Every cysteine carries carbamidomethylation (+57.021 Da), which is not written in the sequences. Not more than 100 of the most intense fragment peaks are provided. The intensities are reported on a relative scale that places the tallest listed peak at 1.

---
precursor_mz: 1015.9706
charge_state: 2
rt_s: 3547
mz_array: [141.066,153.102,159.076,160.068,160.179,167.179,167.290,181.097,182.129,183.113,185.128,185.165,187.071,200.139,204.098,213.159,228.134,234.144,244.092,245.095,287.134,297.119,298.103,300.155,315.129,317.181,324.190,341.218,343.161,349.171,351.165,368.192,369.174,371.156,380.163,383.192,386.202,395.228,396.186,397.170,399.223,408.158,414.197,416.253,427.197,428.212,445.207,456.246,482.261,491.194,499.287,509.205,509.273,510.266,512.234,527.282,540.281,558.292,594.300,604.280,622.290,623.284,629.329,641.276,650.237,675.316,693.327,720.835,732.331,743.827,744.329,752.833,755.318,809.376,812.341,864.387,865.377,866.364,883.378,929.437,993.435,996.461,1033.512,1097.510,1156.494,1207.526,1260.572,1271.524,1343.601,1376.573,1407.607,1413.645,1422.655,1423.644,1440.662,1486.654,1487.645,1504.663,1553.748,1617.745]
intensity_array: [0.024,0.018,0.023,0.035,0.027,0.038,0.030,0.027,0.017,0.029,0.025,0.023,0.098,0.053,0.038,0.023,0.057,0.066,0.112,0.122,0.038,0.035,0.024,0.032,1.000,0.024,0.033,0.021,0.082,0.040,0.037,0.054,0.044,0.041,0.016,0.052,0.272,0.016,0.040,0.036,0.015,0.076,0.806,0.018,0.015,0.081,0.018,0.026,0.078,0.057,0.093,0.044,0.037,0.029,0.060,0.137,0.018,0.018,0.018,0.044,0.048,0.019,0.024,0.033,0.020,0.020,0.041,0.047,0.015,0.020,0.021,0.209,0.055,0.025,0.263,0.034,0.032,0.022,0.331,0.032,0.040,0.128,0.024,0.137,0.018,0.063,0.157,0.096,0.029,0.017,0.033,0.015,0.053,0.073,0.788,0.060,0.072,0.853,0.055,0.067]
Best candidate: ADQVIPM(ox)YTIAGNEYDSK, 99%
Monoisotopic mass: 2029.9303 Da; Mass error: -1.8 ppm; Share of listed intensity explained: 81%; Bonds covered: 15 of 17; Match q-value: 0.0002; Order not shown by the fragments: A1-D2, S17-K18
Fragment matches:
234.144	y2
349.171	y3
512.234	y4
641.276	y5
755.318	y6
812.341	y7
883.378	y8
996.461	y9
1097.510	y10
1260.572	y11
1407.607	y12
1504.663	y13
752.833	y13^2
1617.745	y14
809.376	y14^2
187.071	b2
315.129	b3
414.197	b4
527.282	b5
1343.601	y12-CH4SO
1440.662	y13-CH4SO
1486.654	y13-H2O
1487.645	y13-NH3
720.835	y13-CH4SO^2
743.827	y13-H2O^2
1553.748	y14-CH4SO
297.119	b3-H2O
298.103	b3-NH3
396.186	b4-H2O
397.170	b4-NH3
509.273	b5-H2O
159.076	a2
287.134	a3
386.202	a4
499.287	a5
185.128	IA internal
185.165	VI-CO internal
200.139	QV-CO internal
213.159	VI internal
228.134	QV internal
244.092	DQ internal
245.095	PM(ox) internal
341.218	QVI internal
343.161	DQV internal
408.158	PM(ox)Y internal
456.246	DQVI internal
509.205	PM(ox)YT internal
622.290	PM(ox)YTI internal
693.327	PM(ox)YTIA internal
744.329	y13-H2O^2 M+1

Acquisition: The sample comes from Segatella baroniae B14. Conditions of this sample: strain: B14; material: cells; medium: M2-B. Digestion of the proteins employed trypsin. Acquisition details: instrument Q Exactive HF, fragmentation HCD.